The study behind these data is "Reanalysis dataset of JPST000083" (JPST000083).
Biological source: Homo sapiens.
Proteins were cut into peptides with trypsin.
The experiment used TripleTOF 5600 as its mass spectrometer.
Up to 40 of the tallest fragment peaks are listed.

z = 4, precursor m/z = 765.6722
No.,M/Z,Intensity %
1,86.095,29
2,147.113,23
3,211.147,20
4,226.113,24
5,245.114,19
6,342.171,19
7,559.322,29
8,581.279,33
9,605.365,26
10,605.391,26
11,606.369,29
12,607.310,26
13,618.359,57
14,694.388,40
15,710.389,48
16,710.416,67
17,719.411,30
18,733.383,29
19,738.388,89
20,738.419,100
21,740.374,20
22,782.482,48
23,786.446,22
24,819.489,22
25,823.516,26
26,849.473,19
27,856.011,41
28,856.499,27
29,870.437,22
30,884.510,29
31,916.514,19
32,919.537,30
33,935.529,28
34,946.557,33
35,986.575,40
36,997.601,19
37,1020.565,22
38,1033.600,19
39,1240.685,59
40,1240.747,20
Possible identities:
- FRGYTLPQGTEVFPLLGSILHDPNIFK 0.90
Modified residues: none
Mass error: +10.3 ppm
Matched intensity: 28%
Bond coverage: 7 of 26
Protein match: Cytochrome P450 2S1 (CYP2S1, Q96SQ9)
Position in protein: 381-407
Fragment matches:
m/z 86.095: imm. L/I
m/z 147.113: y1
m/z 607.310: b5-H2O
m/z 618.359: y5
m/z 733.383: y6
m/z 738.388: b6
m/z 740.374: b13-NH3 2+
m/z 870.437: y7
m/z 1020.565: y18 2+
m/z 1240.685: y11